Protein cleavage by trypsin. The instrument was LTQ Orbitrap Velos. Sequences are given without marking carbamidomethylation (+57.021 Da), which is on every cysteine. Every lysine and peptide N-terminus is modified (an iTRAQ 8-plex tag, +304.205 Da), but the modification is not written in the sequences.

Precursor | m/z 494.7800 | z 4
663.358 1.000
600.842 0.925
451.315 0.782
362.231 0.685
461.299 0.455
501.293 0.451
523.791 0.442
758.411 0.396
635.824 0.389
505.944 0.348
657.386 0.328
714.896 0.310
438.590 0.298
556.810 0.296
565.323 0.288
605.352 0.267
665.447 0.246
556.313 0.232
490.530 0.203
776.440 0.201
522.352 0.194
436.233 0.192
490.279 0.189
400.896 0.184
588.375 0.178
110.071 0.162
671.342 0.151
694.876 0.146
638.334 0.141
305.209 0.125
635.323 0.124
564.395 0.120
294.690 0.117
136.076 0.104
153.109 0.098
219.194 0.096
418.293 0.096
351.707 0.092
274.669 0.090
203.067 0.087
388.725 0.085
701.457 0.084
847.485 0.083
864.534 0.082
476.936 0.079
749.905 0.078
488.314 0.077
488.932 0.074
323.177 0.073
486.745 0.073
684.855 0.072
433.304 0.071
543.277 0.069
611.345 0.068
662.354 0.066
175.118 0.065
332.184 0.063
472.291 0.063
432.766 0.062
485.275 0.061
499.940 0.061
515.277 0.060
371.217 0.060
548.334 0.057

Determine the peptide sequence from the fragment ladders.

Precursor record: m/z 494.7800 | charge 4+ | neutral mass 1975.091 Da.

y ions in order from the C-terminus, measured from water plus a proton (19.018):
y1 451.315: +432.297 = K(+304.21)
y2 588.375: +137.060 = H
y3 701.457: +113.082 = L/I
y4 864.534: +163.077 = Y
The last y ion falls 1111.56 short of MH+, which corresponds to a gap, left open

With a proton (1.007) as the starting point, the b ladder from the N-terminus reads:
b1 362.231: +361.224 = G with the terminal +304.21
b2 461.299: +99.068 = V
b3 548.334: +87.035 = S
b4 663.358: +115.024 = D
b5 776.440: +113.082 = L/I
b6 847.485: +71.045 = A

Joining the ladders at b 847.485 and y 864.534: 265.09 = a gap, left open

From these steps alone: GVSDLA[265.09 Da]YLHK. L = Leu or Ile.

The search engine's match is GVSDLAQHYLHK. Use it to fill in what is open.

265.09: QH, 265.117 by calculation
Whole peptide: calculated 1975.110 Da, measured 1975.091.

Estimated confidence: fairly high, 90%
Assigned peaks: 110.071 = Imm-H; 136.076 = Imm-Y; 203.067 = SD internal; 294.690 = y2(2+); 305.209 = tag ion; 362.231 = b1; 400.896 = y7(3+); 432.766 = y4(2+); 433.304 = a2; 438.590 = y8(3+); 451.315 = y1; 461.299 = b2; 476.936 = y9(3+); 490.279 = prec-H2O(4+); 490.530 = prec-NH3(4+); 501.293 = y5(2+); 505.944 = y10(3+); 548.334 = b3; 556.810 = b8(2+); 565.323 = y6(2+); 588.375 = y2; 600.842 = y7(2+); 638.334 = b9(2+); 657.386 = y8(2+); 663.358 = b4; 694.876 = b10(2+); 701.457 = y3; 714.896 = y9(2+); 749.905 = y10-NH3(2+); 758.411 = y10(2+); 776.440 = b5; 847.485 = b6; 864.534 = y4